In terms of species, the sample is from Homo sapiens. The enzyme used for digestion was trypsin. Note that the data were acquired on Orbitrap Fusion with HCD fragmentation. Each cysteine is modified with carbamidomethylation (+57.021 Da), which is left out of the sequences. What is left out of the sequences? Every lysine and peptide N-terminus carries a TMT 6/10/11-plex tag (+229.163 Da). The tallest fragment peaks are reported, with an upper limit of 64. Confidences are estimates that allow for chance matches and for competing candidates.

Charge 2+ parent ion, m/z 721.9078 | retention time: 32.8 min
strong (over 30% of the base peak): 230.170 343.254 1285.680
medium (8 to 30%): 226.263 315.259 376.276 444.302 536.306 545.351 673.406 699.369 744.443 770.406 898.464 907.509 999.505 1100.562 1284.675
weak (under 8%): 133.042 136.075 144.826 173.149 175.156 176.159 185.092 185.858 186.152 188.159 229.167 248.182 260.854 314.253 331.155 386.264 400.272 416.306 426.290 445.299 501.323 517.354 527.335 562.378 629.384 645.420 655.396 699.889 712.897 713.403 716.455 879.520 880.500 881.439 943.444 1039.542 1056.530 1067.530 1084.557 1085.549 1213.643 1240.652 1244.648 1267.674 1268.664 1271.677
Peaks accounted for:
* 376.276 = y1
* 536.306 = y2
* 699.369 = y3
* 770.406 = y4
* 898.464 = y5
* 999.505 = y6
* 1100.562 = y7
* 343.254 = b1
* 444.302 = b2
* 545.351 = b3
* 673.406 = b4
* 744.443 = b5
* 907.509 = b6
* 1067.530 = b7
* 881.439 = y5-NH3
* 426.290 = b2-H2O
* 527.335 = b3-H2O
* 655.396 = b4-H2O
* 315.259 = a1
* 416.306 = a2
* 517.354 = a3
* 1039.542 = a7
* 712.897 = prec-H2O++
* 133.042 = imm(C(cam))
* 136.075 = imm(Y)
* 230.170 = whole tag
Top hit: LTTQAYCK (confident)
PTMs: only the fixed ones | Formula: C58[13C]8H109N13[15N]2O18S | Theoretical neutral mass: 1441.8005 Da | Precursor mass error: +0.4 ppm | Share of listed intensity explained: 68% | Measured neutral mass: 1441.801 Da